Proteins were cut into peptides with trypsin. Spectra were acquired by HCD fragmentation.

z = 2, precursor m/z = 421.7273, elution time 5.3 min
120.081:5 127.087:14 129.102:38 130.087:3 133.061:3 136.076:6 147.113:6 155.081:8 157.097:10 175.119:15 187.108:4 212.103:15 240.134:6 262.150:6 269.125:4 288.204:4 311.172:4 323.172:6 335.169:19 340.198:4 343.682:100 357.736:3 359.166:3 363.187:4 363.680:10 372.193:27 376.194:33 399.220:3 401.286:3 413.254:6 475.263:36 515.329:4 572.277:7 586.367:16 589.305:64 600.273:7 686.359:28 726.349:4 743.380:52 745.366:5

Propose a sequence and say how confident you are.
- VGPNVNSR (99%)

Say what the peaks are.
mz,ion
127.09,GP-CO internal
129.10,a2
155.08,GP internal
157.10,b2
175.12,y1
212.10,PN internal
262.15,y2
269.13,GPN internal
311.17,PNV internal
335.17,y6-NH3 2+
343.68,y6 2+
359.17,y3-NH3
363.19,y7-H2O 2+
363.68,y7-NH3 2+
372.19,y7 2+
376.19,y3
475.26,y4
572.28,y5-NH3
589.31,y5
686.36,y6
726.35,y7-NH3
743.38,y7

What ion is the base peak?
The peak at m/z 343.682 is the ion y6 2+, which here means the last 6 residues (PNVNSR), charge 2+.

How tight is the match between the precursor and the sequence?
Error -0.7 ppm vs. calculated m/z 421.7276.

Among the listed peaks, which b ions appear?
b2.